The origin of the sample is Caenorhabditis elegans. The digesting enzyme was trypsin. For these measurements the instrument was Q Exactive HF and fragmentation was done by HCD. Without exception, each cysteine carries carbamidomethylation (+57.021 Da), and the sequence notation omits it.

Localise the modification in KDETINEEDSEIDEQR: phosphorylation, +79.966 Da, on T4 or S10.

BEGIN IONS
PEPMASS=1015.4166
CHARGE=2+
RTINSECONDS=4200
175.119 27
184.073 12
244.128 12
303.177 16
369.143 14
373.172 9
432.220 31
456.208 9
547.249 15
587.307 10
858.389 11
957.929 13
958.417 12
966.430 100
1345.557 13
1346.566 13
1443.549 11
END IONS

Checked against b(5) at 587.307 and y(11) at 1443.549: S10 fits, no fit for T4. The modification resides on S10; written in full, KDETINEEDS[Phospho]EIDEQR.

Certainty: 0.99
Assignments: 175.119 is y(1) | 303.177 is y(2) | 432.220 is y(3) | 547.249 is y(4) | 1443.549 is y(11) | 244.128 is b(2) | 373.172 is b(3) | 587.307 is b(5) | 858.389 is y(7)-H3PO4 | 1345.557 is y(11)-H3PO4 | 456.208 is b(4)-H2O | 966.430 is precursor-H3PO4++ | 1346.566 is y(11)-H3PO4 isotope